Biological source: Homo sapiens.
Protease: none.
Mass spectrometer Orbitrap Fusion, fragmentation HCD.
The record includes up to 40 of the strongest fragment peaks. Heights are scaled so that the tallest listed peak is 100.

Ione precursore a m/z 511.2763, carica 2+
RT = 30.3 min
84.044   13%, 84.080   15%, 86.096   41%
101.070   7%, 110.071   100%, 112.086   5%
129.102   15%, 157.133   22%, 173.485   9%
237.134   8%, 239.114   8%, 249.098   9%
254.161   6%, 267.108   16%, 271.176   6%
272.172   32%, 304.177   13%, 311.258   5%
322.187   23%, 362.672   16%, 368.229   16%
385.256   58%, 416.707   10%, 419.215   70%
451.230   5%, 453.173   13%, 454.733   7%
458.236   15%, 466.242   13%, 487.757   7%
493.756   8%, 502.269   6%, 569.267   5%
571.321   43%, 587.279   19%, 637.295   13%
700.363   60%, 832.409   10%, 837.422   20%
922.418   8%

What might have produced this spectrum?
ALHEGEPRI, 0.99

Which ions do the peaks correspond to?
385.256  y(3)
571.321  y(5)
700.363  y(6)
837.422  y(7)
419.215  y(7) 2+
322.187  b(3)
451.230  b(4)
637.295  b(6)
271.176  y(2)-NH3
368.229  y(3)-NH3
304.177  b(3)-H2O
157.133  a(2)
502.269  p-H2O 2+
239.114  HE-CO internal
249.098  HE-H2O internal
254.161  PR internal
267.108  HE internal
453.173  HEGE internal
84.044  E-H2O immonium
86.096  L/I immonium
110.071  H immonium
112.086  R-NH3 immonium

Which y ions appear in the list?
y3, y5, y6 and y7.